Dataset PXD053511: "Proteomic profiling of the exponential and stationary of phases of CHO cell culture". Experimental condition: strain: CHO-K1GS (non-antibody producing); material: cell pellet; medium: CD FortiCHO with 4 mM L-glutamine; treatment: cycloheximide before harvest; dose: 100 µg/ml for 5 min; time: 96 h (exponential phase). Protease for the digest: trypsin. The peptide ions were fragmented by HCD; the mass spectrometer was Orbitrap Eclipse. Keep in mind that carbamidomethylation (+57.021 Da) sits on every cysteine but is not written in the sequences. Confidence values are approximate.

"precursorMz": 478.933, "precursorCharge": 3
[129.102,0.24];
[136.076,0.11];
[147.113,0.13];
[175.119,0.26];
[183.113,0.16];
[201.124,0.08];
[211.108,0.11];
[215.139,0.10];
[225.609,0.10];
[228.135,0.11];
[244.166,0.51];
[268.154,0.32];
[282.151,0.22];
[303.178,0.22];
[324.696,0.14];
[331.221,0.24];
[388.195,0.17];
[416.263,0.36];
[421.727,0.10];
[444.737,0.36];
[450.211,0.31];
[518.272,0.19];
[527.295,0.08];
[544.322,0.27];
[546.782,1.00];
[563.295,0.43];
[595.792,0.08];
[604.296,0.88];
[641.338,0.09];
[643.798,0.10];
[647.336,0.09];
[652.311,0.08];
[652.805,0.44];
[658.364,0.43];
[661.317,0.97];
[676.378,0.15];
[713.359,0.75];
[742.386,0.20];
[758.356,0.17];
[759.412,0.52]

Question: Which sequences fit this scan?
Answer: PSHQLLTNQLQR
Confidence in the match: 0.99
Alternative assignments: none close

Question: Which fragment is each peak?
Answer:
175.119,y1
225.609,b4++
282.151,b5++
303.178,y2
416.263,y3
450.211,b4
527.295,y4-NH3
544.322,y4
563.295,b5
641.338,y5-NH3
658.364,y5
676.378,b6
742.386,y6-NH3
759.412,y6

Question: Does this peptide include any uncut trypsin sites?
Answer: None present.